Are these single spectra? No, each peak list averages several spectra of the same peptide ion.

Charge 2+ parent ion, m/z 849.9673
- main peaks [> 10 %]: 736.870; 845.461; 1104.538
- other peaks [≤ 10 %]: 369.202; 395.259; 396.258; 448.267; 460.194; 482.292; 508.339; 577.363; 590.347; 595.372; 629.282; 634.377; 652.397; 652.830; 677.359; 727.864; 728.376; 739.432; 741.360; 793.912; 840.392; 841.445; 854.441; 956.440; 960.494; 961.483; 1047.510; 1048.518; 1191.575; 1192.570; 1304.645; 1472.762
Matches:
1. LLPALSGSDPASAASTLK | 99%
PTMs: none; Share of listed intensity explained: 87%
Assigned peaks:
ion	m/z
y4	448.267
y6	590.347
y7	677.359
y9	845.461
y10	960.494
y11	1047.510
y12	1104.538
y13	1191.575
y14	1304.645
y14++	652.830
y16	1472.762
y16++	736.870
b4	395.259
b5	508.339
b6	595.372
b7	652.397
b8	739.432
b9	854.441
y16-H2O++	727.864
y16-NH3++	728.376
b6-H2O	577.363
b7-H2O	634.377
precursor-NH3++	841.445
internal PALS	369.202
b4 iso1	396.258
y10 iso1	961.483

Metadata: In terms of species, the sample is from Zea mays. Fragmented by CID.